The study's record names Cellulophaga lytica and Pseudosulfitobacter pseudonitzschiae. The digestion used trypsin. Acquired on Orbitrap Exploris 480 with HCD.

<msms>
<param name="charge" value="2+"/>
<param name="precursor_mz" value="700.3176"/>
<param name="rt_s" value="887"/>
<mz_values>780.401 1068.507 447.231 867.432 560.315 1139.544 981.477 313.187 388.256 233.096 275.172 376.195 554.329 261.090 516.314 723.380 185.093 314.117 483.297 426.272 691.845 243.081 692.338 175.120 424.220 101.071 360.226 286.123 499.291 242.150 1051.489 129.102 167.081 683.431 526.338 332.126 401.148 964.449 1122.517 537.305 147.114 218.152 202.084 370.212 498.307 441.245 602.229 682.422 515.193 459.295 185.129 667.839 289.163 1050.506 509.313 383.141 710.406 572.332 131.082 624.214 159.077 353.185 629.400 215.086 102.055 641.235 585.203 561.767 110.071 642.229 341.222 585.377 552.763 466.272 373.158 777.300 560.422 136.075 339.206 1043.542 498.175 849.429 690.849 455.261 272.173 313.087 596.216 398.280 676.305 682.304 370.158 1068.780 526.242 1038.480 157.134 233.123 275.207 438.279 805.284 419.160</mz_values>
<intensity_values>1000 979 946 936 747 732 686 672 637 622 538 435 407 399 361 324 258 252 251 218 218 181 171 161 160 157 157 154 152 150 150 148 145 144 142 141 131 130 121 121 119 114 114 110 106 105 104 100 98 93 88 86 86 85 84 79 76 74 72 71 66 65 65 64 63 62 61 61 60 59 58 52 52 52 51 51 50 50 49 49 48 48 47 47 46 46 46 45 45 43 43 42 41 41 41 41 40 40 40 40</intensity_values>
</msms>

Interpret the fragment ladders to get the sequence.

Precursor: m/z 700.3176; charge: 2+; neutral mass: 1398.621 Da.

From a start of water plus a proton (19.018), the y ions read from the C-terminal end:
y1 175.120: +156.102 = R
y2 289.163: +114.043 = N
y3 376.195: +87.032 = S
y4 447.231: +71.036 = A
y5 560.315: +113.084 = L/I
y6 723.380: +163.065 = Y
y7 780.401: +57.021 = G
y8 867.432: +87.031 = S
y9 981.477: +114.045 = N
y10 1068.507: +87.030 = S
y11 1139.544: +71.037 = A
Subtract the last y ion from the whole peptide (MH+): 260.08 = perhaps E + M (order unknown)

b-ion series, N-terminus onward, starting at 1.007 (a proton):
b2 261.090: +260.083 = perhaps E + M (order unknown)
b3 332.126: +71.036 = A
b4 419.160: +87.034 = S

Partial sequence: [260.083 Da]ASNSGYLASNR. Leu and Ile weigh the same, so both are written L.

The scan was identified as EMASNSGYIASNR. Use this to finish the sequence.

260.083 Da is EM, whose residues add up to 260.083.
Calculated mass 1398.620 Da; observed 1398.621 Da.

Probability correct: 0.99
Assigned peaks: 102.055 -> a1, 131.082 -> internal AS-28, 136.075 -> immonium Y, 157.134 -> internal IA-28, 159.077 -> internal AS, 175.120 -> y1, 185.129 -> internal IA, 202.084 -> internal SN, 233.096 -> a2, 243.081 -> b2-18, 261.090 -> b2, 289.163 -> y2, 314.117 -> b3-18, 332.126 -> b3, 353.185 -> y6-18^2, 376.195 -> y3, 401.148 -> b4-18, 419.160 -> b4, 447.231 -> y4, 515.193 -> b5-18, 526.242 -> y10-17^2, 560.315 -> y5, 561.767 -> y11-17^2, 602.229 -> b6-18, 723.380 -> y6, 780.401 -> y7, 849.429 -> y8-18, 867.432 -> y8, 964.449 -> y9-17, 981.477 -> y9, 1050.506 -> y10-18, 1051.489 -> y10-17, 1068.507 -> y10, 1122.517 -> y11-17, 1139.544 -> y11